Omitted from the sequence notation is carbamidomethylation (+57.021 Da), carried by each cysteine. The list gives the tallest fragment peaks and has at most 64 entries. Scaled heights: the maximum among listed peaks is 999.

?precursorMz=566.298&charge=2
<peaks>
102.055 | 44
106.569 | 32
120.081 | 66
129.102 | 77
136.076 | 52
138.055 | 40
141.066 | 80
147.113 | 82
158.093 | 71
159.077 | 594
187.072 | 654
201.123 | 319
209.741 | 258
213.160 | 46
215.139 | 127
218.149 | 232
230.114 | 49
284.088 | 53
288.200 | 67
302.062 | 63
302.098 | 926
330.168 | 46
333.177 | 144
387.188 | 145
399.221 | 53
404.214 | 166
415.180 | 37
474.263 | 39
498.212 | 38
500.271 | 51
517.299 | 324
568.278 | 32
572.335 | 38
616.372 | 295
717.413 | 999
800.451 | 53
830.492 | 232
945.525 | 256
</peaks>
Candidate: DADITVLADAK
How sure: 0.99
Elemental formula: C48H82N12O19
Intensity explained: 85%
Cleavages seen: 9 of 10
Protein match: Pyruvate oxidase (BSQ49_08970, A0A3S6QQI6)
Protein positions: 306-316
Species: Liquorilactobacillus hordei
Neutral mass: 1130.581 Da
Identified fragments:
m/z 129.102: y1-H2O
m/z 147.113: y1
m/z 159.077: a2
m/z 187.072: b2
m/z 201.123: y2-NH3
m/z 213.160: VL internal
m/z 215.139: IT internal
m/z 218.149: y2
m/z 284.088: b3-H2O
m/z 302.098: b3
m/z 330.168: DIT internal
m/z 333.177: y3
m/z 387.188: y4-NH3
m/z 399.221: VLAD internal
m/z 404.214: y4
m/z 415.180: b4
m/z 500.271: y5-NH3
m/z 517.299: y5
m/z 616.372: y6
m/z 717.413: y7
m/z 830.492: y8
m/z 945.525: y9

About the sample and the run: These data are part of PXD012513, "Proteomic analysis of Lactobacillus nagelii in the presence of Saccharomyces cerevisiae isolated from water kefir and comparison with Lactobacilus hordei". Experimental condition: organism: Liquorilactobacillus hordei; strain: TMW 1.1822; material: whole culture cells; treatment: none (single culture); time: 10 hour; medium: water kefir medium. Digestion enzyme: trypsin. Spectra from Q Exactive HF, fragmentation method HCD.